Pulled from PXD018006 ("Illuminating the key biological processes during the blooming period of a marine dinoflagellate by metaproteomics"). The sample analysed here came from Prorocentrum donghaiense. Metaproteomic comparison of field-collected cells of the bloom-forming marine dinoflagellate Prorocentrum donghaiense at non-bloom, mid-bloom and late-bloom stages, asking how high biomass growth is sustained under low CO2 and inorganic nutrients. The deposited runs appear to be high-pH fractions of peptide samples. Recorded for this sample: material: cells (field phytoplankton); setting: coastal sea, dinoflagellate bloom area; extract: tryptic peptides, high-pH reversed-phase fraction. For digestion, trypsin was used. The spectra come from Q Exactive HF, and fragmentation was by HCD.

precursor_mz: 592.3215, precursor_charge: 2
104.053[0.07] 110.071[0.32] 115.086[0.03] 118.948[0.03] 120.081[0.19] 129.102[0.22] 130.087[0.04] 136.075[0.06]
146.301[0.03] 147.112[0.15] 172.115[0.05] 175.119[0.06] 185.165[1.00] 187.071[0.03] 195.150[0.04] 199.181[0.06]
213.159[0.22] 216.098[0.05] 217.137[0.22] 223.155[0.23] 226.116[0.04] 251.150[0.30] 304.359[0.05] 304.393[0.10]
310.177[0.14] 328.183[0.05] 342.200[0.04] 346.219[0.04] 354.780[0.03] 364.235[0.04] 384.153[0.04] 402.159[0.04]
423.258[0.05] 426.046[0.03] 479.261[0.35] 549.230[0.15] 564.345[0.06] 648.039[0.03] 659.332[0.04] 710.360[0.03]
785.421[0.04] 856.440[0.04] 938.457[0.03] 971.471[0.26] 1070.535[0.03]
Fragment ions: 147.112 is y1 +K, 310.177 is y2 +Y, 423.258 is y3 +I, 785.421 is y6 +SQF, 856.440 is y7 +A, 971.471 is y8 +D, 1070.535 is y9 +V, 213.159 is b2 +IV, 328.183 is b3 +D, 129.102 is y1-H2O, 130.087 is y1-NH3, 195.150 is b2-H2O, 185.165 is a2, 187.071 is int DA, 216.098 is int SQ, 402.159 is int DASQ, 120.081 is imm(F), 136.075 is imm(Y)
Hits:
1. IVDASQFIYK (0.99)
Mods: none
Calculated monoisotopic mass: 1182.6285 Da
Backbone bonds with an ion: 7 of 9
From protein: Sushi domain-containing protein (PCOR1329_LOCUS60062, A0ABN9VPP1)
Position in protein: 124-133
Observed mass: 1182.628 Da
Order not fixed by the main ion series: S5-F7